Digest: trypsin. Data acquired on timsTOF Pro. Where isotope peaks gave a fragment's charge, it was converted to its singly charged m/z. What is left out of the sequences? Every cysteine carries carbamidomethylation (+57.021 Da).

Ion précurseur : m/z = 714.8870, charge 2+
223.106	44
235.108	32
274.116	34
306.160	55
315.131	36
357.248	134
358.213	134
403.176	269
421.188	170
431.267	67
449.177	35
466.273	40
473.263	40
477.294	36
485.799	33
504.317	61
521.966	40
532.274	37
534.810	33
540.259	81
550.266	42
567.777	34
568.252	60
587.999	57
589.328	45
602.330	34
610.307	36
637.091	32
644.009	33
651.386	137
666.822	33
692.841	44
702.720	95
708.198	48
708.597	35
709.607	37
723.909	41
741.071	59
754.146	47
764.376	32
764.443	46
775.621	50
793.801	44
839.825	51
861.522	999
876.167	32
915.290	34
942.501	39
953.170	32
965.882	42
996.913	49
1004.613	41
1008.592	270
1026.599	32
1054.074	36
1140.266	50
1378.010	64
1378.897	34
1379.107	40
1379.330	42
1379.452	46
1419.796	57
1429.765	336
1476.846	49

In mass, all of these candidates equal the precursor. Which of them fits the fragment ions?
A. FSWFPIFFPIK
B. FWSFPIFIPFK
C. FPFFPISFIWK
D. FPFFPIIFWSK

Choose A, FSWFPIFFPIK. Tally of matched b and y ions: 9 for A, 7 for B, 0 for C and 0 for D.

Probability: 0.99
Annotated peaks:
m/z 357.25: y3
m/z 504.32: y4
m/z 651.39: y5
m/z 861.52: y7
m/z 431.27: y7²⁺
m/z 1008.59: y8
m/z 235.11: b2
m/z 421.19: b3
m/z 568.25: b4
m/z 589.33: y9-NH3²⁺
m/z 403.18: b3-H2O
m/z 540.26: a4
m/z 274.12: int. SW
m/z 358.21: int. FPI
m/z 602.33: int. PIFFP